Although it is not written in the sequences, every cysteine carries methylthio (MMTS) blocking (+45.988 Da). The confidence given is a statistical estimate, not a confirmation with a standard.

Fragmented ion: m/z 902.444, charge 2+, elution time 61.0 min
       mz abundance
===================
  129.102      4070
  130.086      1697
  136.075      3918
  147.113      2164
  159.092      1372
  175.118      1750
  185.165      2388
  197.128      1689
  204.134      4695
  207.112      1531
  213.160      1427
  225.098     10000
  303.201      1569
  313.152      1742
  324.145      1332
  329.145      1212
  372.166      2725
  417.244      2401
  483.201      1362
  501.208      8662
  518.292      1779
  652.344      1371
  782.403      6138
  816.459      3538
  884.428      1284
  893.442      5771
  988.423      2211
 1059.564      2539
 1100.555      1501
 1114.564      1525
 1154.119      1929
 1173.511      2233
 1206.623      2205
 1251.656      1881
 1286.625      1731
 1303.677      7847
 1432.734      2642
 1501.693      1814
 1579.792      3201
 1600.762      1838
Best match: HSFEPFGWGQLTNVGK
Confidence: 99%
Chemical formula: C84H118N22O23; Calculated monoisotopic mass: 1802.8740 Da; Bond coverage: 12 of 15; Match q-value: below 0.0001
Fragment ions:
129.102 → y(1)-H2O
130.086 → y(1)-NH3
147.113 → y(1)
159.092 → imm. W
204.134 → y(2)
225.098 → b(2)
303.201 → y(3)
372.166 → b(3)
417.244 → y(4)
483.201 → b(4)-H2O
501.208 → b(4)
518.292 → y(5)
652.344 → y(12)(2+)
816.459 → y(8)
893.442 → prec-H2O(2+)
988.423 → b(8)
1059.564 → y(10)
1173.511 → b(10)
1206.623 → y(11)
1303.677 → y(12)
1432.734 → y(13)
1501.693 → b(13)
1579.792 → y(14)
1600.762 → b(14)

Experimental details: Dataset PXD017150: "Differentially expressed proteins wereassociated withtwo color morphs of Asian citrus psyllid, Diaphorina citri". Source species: Diaphorina citri. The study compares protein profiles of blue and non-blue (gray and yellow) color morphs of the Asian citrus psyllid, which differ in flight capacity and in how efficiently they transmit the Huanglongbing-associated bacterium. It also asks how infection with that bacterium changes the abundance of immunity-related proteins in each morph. For digestion, trypsin was used. Analysis was carried out on Q Exactive.